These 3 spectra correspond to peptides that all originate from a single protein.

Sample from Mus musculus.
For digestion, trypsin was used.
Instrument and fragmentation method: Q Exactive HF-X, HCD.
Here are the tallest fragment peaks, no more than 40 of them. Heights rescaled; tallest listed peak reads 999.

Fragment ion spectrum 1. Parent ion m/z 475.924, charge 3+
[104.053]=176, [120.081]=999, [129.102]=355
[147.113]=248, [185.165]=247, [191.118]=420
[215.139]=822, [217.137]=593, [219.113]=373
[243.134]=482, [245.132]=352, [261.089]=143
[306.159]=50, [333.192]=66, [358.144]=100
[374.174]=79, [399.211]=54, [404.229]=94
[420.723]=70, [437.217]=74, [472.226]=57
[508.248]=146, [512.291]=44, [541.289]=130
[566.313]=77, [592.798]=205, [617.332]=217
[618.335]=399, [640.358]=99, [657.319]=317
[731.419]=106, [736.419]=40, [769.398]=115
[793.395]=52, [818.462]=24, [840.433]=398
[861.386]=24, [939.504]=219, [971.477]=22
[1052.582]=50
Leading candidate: LEMLVAEVHAWK (high)
Assignments:
[104.053]=176 (immonium M), [120.081]=999 (unassigned), [129.102]=355 (y1-H2O)
[147.113]=248 (y1), [185.165]=247 (unassigned), [191.118]=420 (unassigned)
[215.139]=822 (a2), [217.137]=593 (unassigned), [219.113]=373 (unassigned)
[243.134]=482 (b2), [245.132]=352 (unassigned), [261.089]=143 (unassigned)
[306.159]=50 (unassigned), [333.192]=66 (y2), [358.144]=100 (unassigned)
[374.174]=79 (b3), [399.211]=54 (unassigned), [404.229]=94 (y3)
[420.723]=70 (y7++), [437.217]=74 (internal AEVH), [472.226]=57 (unassigned)
[508.248]=146 (unassigned), [512.291]=44 (unassigned), [541.289]=130 (y4)
[566.313]=77 (unassigned), [592.798]=205 (unassigned), [617.332]=217 (unassigned)
[618.335]=399 (unassigned), [640.358]=99 (y5), [657.319]=317 (unassigned)
[731.419]=106 (unassigned), [736.419]=40 (unassigned), [769.398]=115 (y6)
[793.395]=52 (unassigned), [818.462]=24 (unassigned), [840.433]=398 (y7)
[861.386]=24 (unassigned), [939.504]=219 (y8), [971.477]=22 (unassigned)
[1052.582]=50 (y9)

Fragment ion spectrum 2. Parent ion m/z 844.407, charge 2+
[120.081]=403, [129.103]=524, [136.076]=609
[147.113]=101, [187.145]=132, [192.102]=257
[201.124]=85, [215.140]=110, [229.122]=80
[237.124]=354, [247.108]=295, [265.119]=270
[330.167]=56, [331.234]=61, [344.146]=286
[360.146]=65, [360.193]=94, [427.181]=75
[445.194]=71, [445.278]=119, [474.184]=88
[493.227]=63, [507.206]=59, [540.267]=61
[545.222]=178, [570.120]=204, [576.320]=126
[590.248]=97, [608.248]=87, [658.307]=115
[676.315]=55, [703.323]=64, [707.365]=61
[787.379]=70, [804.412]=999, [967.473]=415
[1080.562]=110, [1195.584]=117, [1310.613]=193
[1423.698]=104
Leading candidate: YTLDDLYPMMNALK (high)
Assignments:
[120.081]=403 (unassigned), [129.103]=524 (y1-H2O), [136.076]=609 (immonium Y)
[147.113]=101 (y1), [187.145]=132 (internal TL-CO), [192.102]=257 (unassigned)
[201.124]=85 (unassigned), [215.140]=110 (internal TL), [229.122]=80 (unassigned)
[237.124]=354 (a2), [247.108]=295 (b2-H2O), [265.119]=270 (b2)
[330.167]=56 (internal TLD), [331.234]=61 (y3), [344.146]=286 (internal LDD)
[360.146]=65 (unassigned), [360.193]=94 (b3-H2O), [427.181]=75 (unassigned)
[445.194]=71 (internal TLDD), [445.278]=119 (y4), [474.184]=88 (internal PMMN)
[493.227]=63 (b4), [507.206]=59 (internal DDLY), [540.267]=61 (unassigned)
[545.222]=178 (internal PMMNA), [570.120]=204 (unassigned), [576.320]=126 (y5)
[590.248]=97 (b5-H2O), [608.248]=87 (unassigned), [658.307]=115 (internal PMMNAL)
[676.315]=55 (unassigned), [703.323]=64 (b6-H2O), [707.365]=61 (y6)
[787.379]=70 (y7-NH3), [804.412]=999 (y7), [967.473]=415 (y8)
[1080.562]=110 (y9), [1195.584]=117 (y10), [1310.613]=193 (y11)
[1423.698]=104 (y12)

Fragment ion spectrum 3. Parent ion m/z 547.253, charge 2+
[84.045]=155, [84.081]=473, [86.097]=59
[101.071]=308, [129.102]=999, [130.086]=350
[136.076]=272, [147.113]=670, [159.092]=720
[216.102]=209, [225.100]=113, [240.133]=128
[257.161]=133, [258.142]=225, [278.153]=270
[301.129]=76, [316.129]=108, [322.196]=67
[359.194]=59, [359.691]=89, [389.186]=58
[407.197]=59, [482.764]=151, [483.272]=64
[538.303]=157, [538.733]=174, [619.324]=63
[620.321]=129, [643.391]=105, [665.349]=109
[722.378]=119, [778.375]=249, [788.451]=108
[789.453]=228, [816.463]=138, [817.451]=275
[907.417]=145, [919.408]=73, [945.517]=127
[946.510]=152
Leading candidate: WENEKEMK (high)
Assignments:
[84.045]=155 (immonium E-H2O), [84.081]=473 (immonium K-NH3), [86.097]=59 (unassigned)
[101.071]=308 (unassigned), [129.102]=999 (y1-H2O), [130.086]=350 (y1-NH3)
[136.076]=272 (unassigned), [147.113]=670 (y1), [159.092]=720 (immonium W)
[216.102]=209 (unassigned), [225.100]=113 (unassigned), [240.133]=128 (unassigned)
[257.161]=133 (unassigned), [258.142]=225 (unassigned), [278.153]=270 (y2)
[301.129]=76 (unassigned), [316.129]=108 (b2), [322.196]=67 (unassigned)
[359.194]=59 (unassigned), [359.691]=89 (unassigned), [389.186]=58 (y3-H2O)
[407.197]=59 (y3), [482.764]=151 (unassigned), [483.272]=64 (unassigned)
[538.303]=157 (unassigned), [538.733]=174 (unassigned), [619.324]=63 (unassigned)
[620.321]=129 (unassigned), [643.391]=105 (unassigned), [665.349]=109 (unassigned)
[722.378]=119 (unassigned), [778.375]=249 (y6), [788.451]=108 (unassigned)
[789.453]=228 (unassigned), [816.463]=138 (unassigned), [817.451]=275 (unassigned)
[907.417]=145 (y7), [919.408]=73 (unassigned), [945.517]=127 (unassigned)
[946.510]=152 (unassigned)

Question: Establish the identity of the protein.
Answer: Lysine-specific demethylase 5B (Kdm5b, Q80Y84).